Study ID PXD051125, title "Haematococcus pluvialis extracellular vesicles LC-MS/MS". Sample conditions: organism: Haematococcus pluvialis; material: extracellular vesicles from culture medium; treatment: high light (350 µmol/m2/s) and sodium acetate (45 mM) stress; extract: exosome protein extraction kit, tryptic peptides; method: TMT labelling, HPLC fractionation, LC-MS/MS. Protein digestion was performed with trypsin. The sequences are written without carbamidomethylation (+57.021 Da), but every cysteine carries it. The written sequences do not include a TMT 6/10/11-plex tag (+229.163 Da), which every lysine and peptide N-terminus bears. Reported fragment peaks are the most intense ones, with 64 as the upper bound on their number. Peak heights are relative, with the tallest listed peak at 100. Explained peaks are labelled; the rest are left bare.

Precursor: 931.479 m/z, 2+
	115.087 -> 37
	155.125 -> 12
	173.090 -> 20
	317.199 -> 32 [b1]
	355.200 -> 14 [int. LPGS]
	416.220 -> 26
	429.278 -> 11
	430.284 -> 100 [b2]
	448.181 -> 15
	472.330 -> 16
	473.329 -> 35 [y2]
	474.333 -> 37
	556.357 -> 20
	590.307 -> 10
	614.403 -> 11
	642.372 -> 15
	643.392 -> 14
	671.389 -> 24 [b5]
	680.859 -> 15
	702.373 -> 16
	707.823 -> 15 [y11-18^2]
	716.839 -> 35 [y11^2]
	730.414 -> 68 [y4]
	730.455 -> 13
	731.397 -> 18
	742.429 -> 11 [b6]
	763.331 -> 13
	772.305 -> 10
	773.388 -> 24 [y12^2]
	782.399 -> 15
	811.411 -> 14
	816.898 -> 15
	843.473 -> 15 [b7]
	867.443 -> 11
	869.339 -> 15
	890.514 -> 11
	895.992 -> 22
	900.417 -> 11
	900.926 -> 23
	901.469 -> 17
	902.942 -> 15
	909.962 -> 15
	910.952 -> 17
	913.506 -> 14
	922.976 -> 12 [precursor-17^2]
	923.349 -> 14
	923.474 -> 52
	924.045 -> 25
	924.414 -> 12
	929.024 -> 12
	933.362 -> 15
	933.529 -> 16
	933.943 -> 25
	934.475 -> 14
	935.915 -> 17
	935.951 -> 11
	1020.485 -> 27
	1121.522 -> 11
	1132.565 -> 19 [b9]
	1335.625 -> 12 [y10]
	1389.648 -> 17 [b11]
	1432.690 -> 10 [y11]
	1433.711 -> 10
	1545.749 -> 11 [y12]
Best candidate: SLPGSATCEPCPK
Assignment confidence: 99%
Formula: C73[13C]8H134N18[15N]2O25S2
Theoretical neutral mass: 1860.9480 Da
Observed mass: 1860.943 Da
Order not shown by the fragments: G4-S5, C8-E9, P10-C11, P12-K13